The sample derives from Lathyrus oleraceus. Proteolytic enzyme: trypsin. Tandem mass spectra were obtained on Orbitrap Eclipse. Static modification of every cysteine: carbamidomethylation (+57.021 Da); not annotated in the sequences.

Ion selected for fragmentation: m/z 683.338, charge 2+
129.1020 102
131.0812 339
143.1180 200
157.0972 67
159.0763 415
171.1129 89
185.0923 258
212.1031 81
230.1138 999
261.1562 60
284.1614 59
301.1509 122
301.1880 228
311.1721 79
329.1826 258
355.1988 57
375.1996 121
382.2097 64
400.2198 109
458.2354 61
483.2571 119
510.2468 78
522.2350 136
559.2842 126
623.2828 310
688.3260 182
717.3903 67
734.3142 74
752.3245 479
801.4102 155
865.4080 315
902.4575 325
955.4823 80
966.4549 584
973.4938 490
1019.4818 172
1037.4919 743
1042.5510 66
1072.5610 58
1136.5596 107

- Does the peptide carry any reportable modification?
  Yes, the peptide carries oxidation on M10.

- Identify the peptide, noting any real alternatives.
  SAAVATIETM(ox)NNK
Reliability: confident

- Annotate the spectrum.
    129.1020 y1-H2O
  131.0812 a2
  143.1180 int. AV-CO
  159.0763 b2
  171.1129 int. AV
  212.1031 b3-H2O
  230.1138 b3
  261.1562 y2
  301.1880 a4
  311.1721 b4-H2O
  329.1826 b4
  375.1996 y3
  382.2097 b5-H2O
  400.2198 b5
  458.2354 y4-CH4SO
  483.2571 b6-H2O
  510.2468 y9-H2O 2+
  522.2350 y4
  559.2842 y5-CH4SO
  623.2828 y5
  688.3260 y6-CH4SO
  734.3142 y6-H2O
  752.3245 y6
  801.4102 y7-CH4SO
  865.4080 y7
  902.4575 y8-CH4SO
  966.4549 y8
  973.4938 y9-CH4SO
  1019.4818 y9-H2O
  1037.4919 y9
  1072.5610 y10-CH4SO
  1136.5596 y10

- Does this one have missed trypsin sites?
  The peptide contains none.

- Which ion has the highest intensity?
  The identity of the m/z 230.1138 peak is b3: the first 3 residues (SAA), charge 1+.